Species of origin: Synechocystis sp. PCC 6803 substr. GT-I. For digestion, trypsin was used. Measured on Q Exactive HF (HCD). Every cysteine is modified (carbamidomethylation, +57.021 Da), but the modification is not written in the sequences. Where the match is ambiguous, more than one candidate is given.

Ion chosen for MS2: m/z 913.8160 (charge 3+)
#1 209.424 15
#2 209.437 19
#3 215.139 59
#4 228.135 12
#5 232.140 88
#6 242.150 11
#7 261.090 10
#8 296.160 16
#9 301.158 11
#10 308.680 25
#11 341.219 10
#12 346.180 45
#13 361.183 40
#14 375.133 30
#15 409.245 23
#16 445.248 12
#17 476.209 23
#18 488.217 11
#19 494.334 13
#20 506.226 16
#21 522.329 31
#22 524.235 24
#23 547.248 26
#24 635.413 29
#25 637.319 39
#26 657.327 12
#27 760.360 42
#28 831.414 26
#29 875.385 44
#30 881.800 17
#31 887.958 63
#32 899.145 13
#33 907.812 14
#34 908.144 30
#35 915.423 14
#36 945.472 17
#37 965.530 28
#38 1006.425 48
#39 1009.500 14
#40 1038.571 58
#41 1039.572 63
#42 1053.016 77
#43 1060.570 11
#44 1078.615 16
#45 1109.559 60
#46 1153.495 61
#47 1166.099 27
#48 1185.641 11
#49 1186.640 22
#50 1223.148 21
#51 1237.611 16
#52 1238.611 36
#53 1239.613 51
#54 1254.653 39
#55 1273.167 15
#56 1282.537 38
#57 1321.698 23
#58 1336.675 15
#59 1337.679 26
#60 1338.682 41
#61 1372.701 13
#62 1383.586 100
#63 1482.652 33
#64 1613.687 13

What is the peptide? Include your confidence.
PPTLLLSQDLPSLNYTTPGDRLDGR, probability 99%

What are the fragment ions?
232.140 y2, 296.160 b3, 308.680 y5++, 409.245 b4, 494.334 a5, 522.329 b5, 635.413 b6, 831.414 y15++, 887.958 y16++, 907.812 parent-H2O+++, 908.144 parent-NH3+++, 945.472 y17++, 965.530 b9, 1009.500 y18++, 1053.016 y19++, 1078.615 b10, 1109.559 y20++, 1166.099 y21++, 1254.653 b23++, 1273.167 y23++, 1321.698 y24++

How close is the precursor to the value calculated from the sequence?
Error +0.8 ppm vs. calculated m/z 913.8152.

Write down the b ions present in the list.
b3, b4, b5, b6, b9, b10 and b23.

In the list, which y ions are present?
y2, y5, y15, y16, y17, y18, y19, y20, y21, y23 and y24.

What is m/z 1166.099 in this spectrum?
The ion observed at m/z 1166.099 is y21++. It represents the last 21 residues (LLSQDLPSLNYTTPGDRLDGR), charge 2+.